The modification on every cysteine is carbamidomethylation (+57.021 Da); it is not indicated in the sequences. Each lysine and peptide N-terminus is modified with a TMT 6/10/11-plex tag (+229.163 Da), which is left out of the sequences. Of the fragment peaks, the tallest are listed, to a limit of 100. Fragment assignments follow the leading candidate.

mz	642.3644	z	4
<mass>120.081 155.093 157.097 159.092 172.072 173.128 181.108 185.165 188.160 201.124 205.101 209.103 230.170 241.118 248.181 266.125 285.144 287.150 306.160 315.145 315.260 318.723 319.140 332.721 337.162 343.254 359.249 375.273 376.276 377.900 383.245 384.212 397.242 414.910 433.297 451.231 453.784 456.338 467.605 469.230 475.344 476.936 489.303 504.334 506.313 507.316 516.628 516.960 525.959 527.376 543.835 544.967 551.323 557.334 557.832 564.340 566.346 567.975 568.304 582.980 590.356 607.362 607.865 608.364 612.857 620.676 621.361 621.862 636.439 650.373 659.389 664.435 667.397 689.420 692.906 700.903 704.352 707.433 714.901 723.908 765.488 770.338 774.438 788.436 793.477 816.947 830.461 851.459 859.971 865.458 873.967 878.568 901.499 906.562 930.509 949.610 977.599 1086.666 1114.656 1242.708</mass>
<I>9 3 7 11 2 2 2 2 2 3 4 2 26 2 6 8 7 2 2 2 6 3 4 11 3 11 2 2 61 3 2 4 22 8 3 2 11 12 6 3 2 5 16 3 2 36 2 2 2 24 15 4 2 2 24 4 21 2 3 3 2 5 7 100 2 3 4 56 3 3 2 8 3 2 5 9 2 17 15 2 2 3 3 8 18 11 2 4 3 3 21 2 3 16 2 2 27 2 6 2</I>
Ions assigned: 120.08: imm(F), 159.09: imm(W), 172.07: internal GN, 173.13: internal VT-28, 181.11: internal AH-28, 201.12: internal VT, 209.10: internal AH, 230.17: whole tag, 266.13: internal HQ, 287.15: internal QW-28, 315.15: internal QW, 315.26: a1, 319.14: internal FGN, 332.72: b4^2, 337.16: internal AHQ, 343.25: b1, 359.25: y1-17, 376.28: y1, 397.24: b5^2, 414.91: b9^3, 451.23: internal IAHE, 453.78: b6^2, 456.34: b2, 476.94: b10^3, 489.30: b7^2, 507.32: y2, 525.96: b11^3, 527.38: b3, 544.97: b12^3, 557.83: b8^2, 582.98: b13^3, 590.36: y3-18, 608.36: y3, 612.86: b9-18^2, 620.68: b14^3, 621.86: b9^2, 636.44: a4, 664.44: b4, 689.42: y4-18, 707.43: y4, 714.90: b10^2, 788.44: b11^2, 793.48: b5, 816.95: b12^2, 865.46: b13-17^2, 873.97: b13^2, 878.57: a6, 906.56: b6, 930.51: b14^2, 949.61: a7, 977.60: b7, 1086.67: a8, 1114.66: b8, 1242.71: b9
Candidate: IIAHELAHQWFGNLVTMK - high
PTMs: only the fixed ones; Precursor mass error: -0.4 ppm; Matched intensity: 79%; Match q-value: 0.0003; Order not shown by the fragments: none

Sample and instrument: The sample was sourced from Homo sapiens. Recorded for this sample: material: lung tissue; clinical group: never-smoker lung adenocarcinoma without EGFR or ALK alteration; extract: tryptic peptides, high-pH reversed-phase fraction, global proteome; fraction: 8. The digestion used trypsin. Spectra were recorded on Q Exactive using HCD fragmentation.